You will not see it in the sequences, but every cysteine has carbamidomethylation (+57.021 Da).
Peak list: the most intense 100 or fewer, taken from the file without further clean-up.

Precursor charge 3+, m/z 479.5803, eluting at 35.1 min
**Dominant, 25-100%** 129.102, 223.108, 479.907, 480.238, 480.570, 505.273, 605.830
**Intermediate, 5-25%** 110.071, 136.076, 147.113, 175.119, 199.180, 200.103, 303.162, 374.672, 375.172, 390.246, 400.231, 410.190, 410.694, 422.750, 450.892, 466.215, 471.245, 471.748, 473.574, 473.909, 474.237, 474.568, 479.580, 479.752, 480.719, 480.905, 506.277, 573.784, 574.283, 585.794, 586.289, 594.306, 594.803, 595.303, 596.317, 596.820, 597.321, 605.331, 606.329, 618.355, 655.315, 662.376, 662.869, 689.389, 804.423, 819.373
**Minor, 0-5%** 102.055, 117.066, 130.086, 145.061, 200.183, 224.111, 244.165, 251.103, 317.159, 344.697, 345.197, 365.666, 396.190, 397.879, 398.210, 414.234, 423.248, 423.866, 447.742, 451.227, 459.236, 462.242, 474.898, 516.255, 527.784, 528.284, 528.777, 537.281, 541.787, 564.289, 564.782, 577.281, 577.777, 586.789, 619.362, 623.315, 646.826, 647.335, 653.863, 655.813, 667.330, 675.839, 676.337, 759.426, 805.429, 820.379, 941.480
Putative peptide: SGTHIHDAIDSKR (confidence 99%)
Modifications: none | Chemical formula: C59H97N21O21 | Calculated monoisotopic mass: 1435.7168 Da | Precursor error: +1.6 ppm | Explained intensity: 27% | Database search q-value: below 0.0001 | Measured neutral mass: 1435.719 Da | Stretches of unproven order: S1-G2, S11-K12
Fragment assignments: 110.071: imm(H); 117.066: a2; 145.061: b2; 175.119: y1; 317.159: b6 2+; 345.197: y6 2+; 365.666: b7-H2O 2+; 374.672: b7 2+; 375.172: b7 2+ M+1; 390.246: y3; 397.879: y10 3+; 398.210: y10 3+ M+1; 410.190: b8 2+; 410.694: b8 2+ M+1; 462.242: y8-H2O 2+; 471.245: y8 2+; 471.748: y8 2+ M+1; 473.574: precursor-H2O 3+; 473.909: precursor-NH3 3+; 479.580: precursor 3+; 505.273: y4; 506.277: y4 M+1; 527.784: y9 2+; 528.284: y9 2+ M+1; 596.317: y10 2+; 596.820: y10 2+ M+1; 597.321: y10 2+ M+2; 618.355: y5; 619.362: y5 M+1; 689.389: y6; 804.423: y7; 805.429: y7 M+1; 819.373: b8; 820.379: b8 M+1; 941.480: y8

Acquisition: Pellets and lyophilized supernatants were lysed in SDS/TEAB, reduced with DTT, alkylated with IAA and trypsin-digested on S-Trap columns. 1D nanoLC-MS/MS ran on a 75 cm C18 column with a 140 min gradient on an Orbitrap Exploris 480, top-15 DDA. Digestion: trypsin. Run on Orbitrap Exploris 480, fragmented with HCD.